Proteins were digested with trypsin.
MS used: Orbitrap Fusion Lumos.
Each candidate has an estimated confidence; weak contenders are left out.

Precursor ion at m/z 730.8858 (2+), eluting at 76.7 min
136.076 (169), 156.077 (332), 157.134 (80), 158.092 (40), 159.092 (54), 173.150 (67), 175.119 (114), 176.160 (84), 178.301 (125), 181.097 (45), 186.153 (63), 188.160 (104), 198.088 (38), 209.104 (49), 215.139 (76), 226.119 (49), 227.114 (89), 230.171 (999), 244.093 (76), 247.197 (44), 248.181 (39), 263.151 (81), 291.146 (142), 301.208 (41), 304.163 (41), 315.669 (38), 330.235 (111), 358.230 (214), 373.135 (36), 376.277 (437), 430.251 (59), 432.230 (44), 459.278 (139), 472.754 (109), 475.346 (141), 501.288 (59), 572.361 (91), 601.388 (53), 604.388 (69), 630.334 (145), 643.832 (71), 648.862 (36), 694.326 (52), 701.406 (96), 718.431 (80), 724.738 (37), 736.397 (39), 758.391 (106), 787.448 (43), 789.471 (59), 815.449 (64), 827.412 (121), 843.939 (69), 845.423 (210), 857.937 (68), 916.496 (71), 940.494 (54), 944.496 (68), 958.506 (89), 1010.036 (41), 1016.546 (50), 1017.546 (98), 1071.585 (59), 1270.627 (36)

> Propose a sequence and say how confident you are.
* [TMT6plex]-AEAEQSILYAH, probability 99%

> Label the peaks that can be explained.
  230.171 tag ion
  156.077 y1
  845.423 b6
  136.076 imm Y
  630.334 b4
  827.412 b6-H2O
  758.391 b5
  227.114 y2
  958.506 b7
  1071.585 b8
  430.251 b2
  501.288 b3
  940.494 b7-H2O
  209.104 y2-H2O
  301.208 b1

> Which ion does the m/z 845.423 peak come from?
At m/z 845.423: b6, corresponding to the first 6 residues (AEAEQS), charge 1+.

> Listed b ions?
b1, b2, b3, b4, b5, b6, b7 and b8.

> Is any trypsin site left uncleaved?
Zero missed sites.